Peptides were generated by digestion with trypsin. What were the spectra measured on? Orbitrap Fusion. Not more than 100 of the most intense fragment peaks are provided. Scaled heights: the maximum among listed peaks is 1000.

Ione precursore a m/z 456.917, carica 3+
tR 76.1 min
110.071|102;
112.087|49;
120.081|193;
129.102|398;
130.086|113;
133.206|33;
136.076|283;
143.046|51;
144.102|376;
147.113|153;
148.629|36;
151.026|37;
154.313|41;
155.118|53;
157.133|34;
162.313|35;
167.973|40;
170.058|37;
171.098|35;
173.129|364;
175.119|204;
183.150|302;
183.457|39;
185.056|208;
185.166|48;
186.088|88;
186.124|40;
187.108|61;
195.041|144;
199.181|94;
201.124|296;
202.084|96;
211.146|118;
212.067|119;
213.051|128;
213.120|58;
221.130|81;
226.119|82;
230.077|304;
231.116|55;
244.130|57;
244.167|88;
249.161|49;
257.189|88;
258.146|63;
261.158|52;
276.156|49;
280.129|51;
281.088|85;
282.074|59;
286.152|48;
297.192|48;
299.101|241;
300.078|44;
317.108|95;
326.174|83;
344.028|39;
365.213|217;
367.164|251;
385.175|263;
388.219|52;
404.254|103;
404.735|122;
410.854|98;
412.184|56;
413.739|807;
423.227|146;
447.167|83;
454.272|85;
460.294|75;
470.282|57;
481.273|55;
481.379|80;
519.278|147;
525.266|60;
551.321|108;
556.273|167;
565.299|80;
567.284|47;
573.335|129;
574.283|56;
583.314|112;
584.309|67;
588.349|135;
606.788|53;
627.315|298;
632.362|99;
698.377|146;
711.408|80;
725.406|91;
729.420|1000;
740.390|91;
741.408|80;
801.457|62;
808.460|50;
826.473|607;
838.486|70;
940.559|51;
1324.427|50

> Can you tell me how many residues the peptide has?
Its length is 12 residues.

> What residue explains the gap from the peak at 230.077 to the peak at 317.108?
The observed gap, 87.031, agrees with the residue mass of serine (S), 87.032.

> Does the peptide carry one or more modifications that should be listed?
None to report.

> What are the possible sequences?
DNSILPPLDKEK
Assignment confidence: near certain
Alternatives: none

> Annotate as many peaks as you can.
129.102 y1-H2O, 130.086 y1-NH3, 147.113 y1, 202.084 a2, 212.067 b2-H2O, 213.051 b2-NH3, 230.077 b2, 258.146 y2-H2O, 276.156 y2, 299.101 b3-H2O, 300.078 b3-NH3, 317.108 b3, 326.174 internal-PLD, 365.213 y6(2+), 404.254 y3, 404.735 y7-H2O(2+), 412.184 b4-H2O, 413.739 y7(2+), 423.227 internal-PPLD, 470.282 y8(2+), 519.278 y4, 525.266 b5-H2O, 551.321 internal-PPLDK, 583.314 internal-PLDKE, 632.362 y5, 711.408 y6-H2O, 729.420 y6, 808.460 y7-H2O, 826.473 y7

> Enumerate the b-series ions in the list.
b2 and b3.